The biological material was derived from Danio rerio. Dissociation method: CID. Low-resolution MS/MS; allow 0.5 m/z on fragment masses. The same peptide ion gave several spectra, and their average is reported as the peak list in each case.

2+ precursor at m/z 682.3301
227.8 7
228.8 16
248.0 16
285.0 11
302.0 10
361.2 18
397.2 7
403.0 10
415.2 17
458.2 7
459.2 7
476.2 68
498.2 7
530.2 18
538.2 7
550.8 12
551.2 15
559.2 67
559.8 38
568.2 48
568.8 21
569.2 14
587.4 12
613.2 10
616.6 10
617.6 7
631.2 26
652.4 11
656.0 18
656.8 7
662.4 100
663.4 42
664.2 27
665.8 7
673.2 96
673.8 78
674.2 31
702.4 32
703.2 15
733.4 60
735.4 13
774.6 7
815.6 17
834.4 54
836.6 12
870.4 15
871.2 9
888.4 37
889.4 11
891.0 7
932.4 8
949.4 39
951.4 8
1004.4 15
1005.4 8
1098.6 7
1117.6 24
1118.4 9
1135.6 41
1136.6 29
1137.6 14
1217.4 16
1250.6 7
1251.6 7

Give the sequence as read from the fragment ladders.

Neutral mass 1362.646 Da (precursor m/z 682.3301, 2+).

y series (read from the C-terminus; start 19.018, water plus a proton):
y? 361.2: +342.2 = a gap consistent with R + W
y? 476.2: +115.0 = D
y? 662.4: +186.2 = W
y? 733.4: +71.0 = A
y? 834.4: +101.0 = T
y? 949.4: +115.0 = D
y? 1135.6: +186.2 = W
y? 1250.6: +115.0 = D
From: last y ion; to: whole peptide (MH+); difference: 113.1 = L/I

Beginning at a proton (1.007), read the b ions from the N-terminus:
b? 415.2: +414.2 = a gap (residues unknown)
b? 530.2: +115.0 = D
b? 631.2: +101.0 = T
b? 702.4: +71.2 = A
b? 888.4: +186.0 = W
b? 1217.4: +329.0 = a gap (residues unknown)
From the final b ion to the whole peptide (MH+ minus water): 128.2 = K/Q

Between the cleavages of b 1217.4 and y 361.2, by the precursor mass: 213.9 = a gap consistent with D + V, or L/I + T

Sequence with mass gaps: LDWDTAWD{213.9}(K/Q). Each L may be isoleucine.

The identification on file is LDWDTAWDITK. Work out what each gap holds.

IT weighs 214.132, for the gap of 213.9.
The peptide's calculated mass is 1362.646 Da.

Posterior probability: 99%
Fragment annotation:
361.2: y_3
397.2: b_3-H2O
415.2: b_3
458.2: y_4-H2O
459.2: y_4-NH3
476.2: y_4
530.2: b_4
568.2: y_9++
613.2: b_5-H2O
631.2: b_5
662.4: y_5
663.4: y_5 isotope
673.2: prec-H2O++
702.4: b_6
733.4: y_6
834.4: y_7
870.4: b_7-H2O
888.4: b_7
889.4: b_7 isotope
932.4: y_8-NH3
949.4: y_8
1098.6: b_9-H2O
1117.6: y_9-H2O
1118.4: y_9-H2O isotope
1135.6: y_9
1136.6: y_9 isotope
1217.4: b_10
1250.6: y_10